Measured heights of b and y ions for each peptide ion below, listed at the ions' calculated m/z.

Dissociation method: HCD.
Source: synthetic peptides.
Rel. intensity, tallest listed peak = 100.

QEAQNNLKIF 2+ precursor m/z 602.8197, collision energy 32
166.09 100 y1
258.11 32 b2
279.17 53 y2
329.15 40 b3
407.27 38 y3
520.35 7 y4
634.39 11 y5
748.44 12 y6
798.37 12 b7
876.49 8 y7
926.47 8 b8
947.53 27 y8
1076.57 7 y9

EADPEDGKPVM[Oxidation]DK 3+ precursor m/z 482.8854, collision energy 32
147.11 6 y1
201.09 2 b2
262.14 5 y2
303.15 15 y5²⁺
395.71 8 y7²⁺
409.18 10 y3
453.22 15 y8²⁺
508.24 5 y4
517.74 19 y9²⁺
566.27 100 y10²⁺
605.30 65 y5
623.78 12 y11²⁺
790.41 10 y7
905.44 16 y8
1034.48 7 y9

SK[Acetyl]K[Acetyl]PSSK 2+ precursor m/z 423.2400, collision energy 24
147.11 8 y1
234.14 6 y2
258.14 38 b2
321.18 5 y3
379.72 20 y6²⁺
418.23 68 y4
428.25 32 b3
588.34 100 y5
612.34 2 b5
758.44 3 y6

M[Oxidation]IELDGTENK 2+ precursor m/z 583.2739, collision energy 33
147.11 27 y1
261.13 51 b2
261.16 48 y2
390.17 50 b3
491.25 11 y4
503.25 3 b4
548.27 71 y5
663.29 60 y6
776.38 65 y7
905.42 100 y8
1018.51 18 y9

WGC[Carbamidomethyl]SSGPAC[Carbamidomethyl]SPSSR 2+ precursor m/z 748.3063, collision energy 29
175.12 8 y1
244.11 13 b2
262.15 5 y2
349.18 4 y3
404.14 33 b3
431.20 10 y8²⁺
446.24 41 y4
459.71 6 y9²⁺
491.17 4 b4
503.22 2 y10²⁺
533.27 50 y5
546.74 4 y11²⁺
578.20 2 b5
626.76 20 y12²⁺
635.22 6 b6
655.27 6 y13²⁺
693.30 35 y6
764.34 11 y7
803.31 6 b8
861.39 94 y8
918.41 100 y9
963.34 2 b9
1005.44 63 y10
1050.38 4 b10
1092.47 65 y11
1252.50 14 y12
1309.53 32 y13

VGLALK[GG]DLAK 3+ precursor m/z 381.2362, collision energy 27
147.11 36 y1
157.10 28 b2
218.15 36 y2
270.18 21 b3
331.23 29 y3
341.22 17 b4
344.70 4 y5²⁺
401.25 30 y6²⁺
436.76 41 y7²⁺
446.26 68 y4
454.30 5 b5
493.31 43 y8²⁺
521.82 11 y9²⁺
688.40 88 y5
801.48 60 y6
811.47 4 b7
872.52 100 y7
985.60 3 y8

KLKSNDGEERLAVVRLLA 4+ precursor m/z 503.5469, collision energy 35
203.14 12 y2
242.19 19 b2
343.70 6 b6²⁺
472.32 12 y4
505.85 12 y9²⁺
565.99 4 b15³⁺
570.37 54 y10²⁺
571.39 27 y5
590.67 31 y16³⁺
628.36 52 y17³⁺
634.89 33 y11²⁺
663.40 100 y12²⁺
670.46 12 y6
671.36 6 b12²⁺
720.91 35 y13²⁺
741.50 8 y7
777.93 10 y14²⁺
821.45 56 y15²⁺

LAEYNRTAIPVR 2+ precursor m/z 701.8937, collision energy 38
175.12 100 y1
185.13 34 b2
274.19 4 y2
314.17 12 b3
371.24 44 y3
484.32 7 y4
545.31 24 y9²⁺
555.36 12 y5
656.41 26 y6
747.38 4 b6
848.43 7 b7
919.46 21 b8
1032.55 34 b9
1228.67 11 b11

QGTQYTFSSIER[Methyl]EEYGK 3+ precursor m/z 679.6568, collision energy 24
186.09 5 b2
204.13 2 y2
287.14 10 b3
367.20 5 y3
562.78 4 y9²⁺
606.30 19 y10²⁺
679.83 59 y11²⁺
730.36 100 y12²⁺
811.89 84 y13²⁺
835.89 1 b14²⁺
875.92 19 y14²⁺
926.44 15 y15²⁺
954.95 14 y16²⁺

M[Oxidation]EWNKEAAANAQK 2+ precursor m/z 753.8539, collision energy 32
147.11 46 y1
275.17 42 y2
277.09 64 b2
346.21 41 y3
453.19 5 b7²⁺
460.25 42 y4
463.16 71 b3
465.75 6 y9²⁺
488.71 12 b8²⁺
522.78 9 y10²⁺
524.23 20 b9²⁺
531.29 42 y5
577.21 18 b4
581.25 22 b10²⁺
602.33 51 y6
615.81 55 y11²⁺
616.77 21 b11²⁺
673.36 69 y7
680.34 12 y12²⁺
705.30 11 b5
802.41 100 y8
834.35 19 b6
905.38 23 b7
930.50 56 y9
976.42 22 b8
1044.54 61 y10
1047.46 22 b9
1161.50 8 b10
1230.62 33 y11
1232.54 17 b11
1359.67 3 y12
1360.59 8 b12

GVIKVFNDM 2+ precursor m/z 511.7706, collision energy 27
150.06 100 y1
157.10 54 b2
265.09 61 y2
270.18 18 b3
379.13 16 y3
379.73 2 b7²⁺
398.28 12 b4
433.73 8 y7²⁺
437.25 4 b8²⁺
497.34 46 b5
526.20 12 y4
625.27 11 y5
644.41 36 b6
753.36 56 y6
758.46 27 b7
866.44 96 y7
873.48 84 b8

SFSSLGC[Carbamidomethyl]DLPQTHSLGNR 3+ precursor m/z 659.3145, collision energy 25
235.11 19 b2
322.14 6 b3
346.18 1 y3
505.26 21 y9²⁺
522.26 2 b5
546.30 4 y5
561.80 13 y10²⁺
619.32 8 y11²⁺
683.36 2 y6
699.33 18 y12²⁺
727.84 100 y13²⁺
784.39 26 y14²⁺
827.90 28 y15²⁺
871.42 79 y16²⁺
1009.52 18 y9
1122.60 1 y10

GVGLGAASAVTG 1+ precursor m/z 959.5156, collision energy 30
177.09 13 y2
214.12 43 b3
327.20 24 b4
384.22 31 b5
455.26 52 b6
526.30 76 b7
613.33 72 b8
684.37 100 b9
783.44 59 b10
884.48 19 b11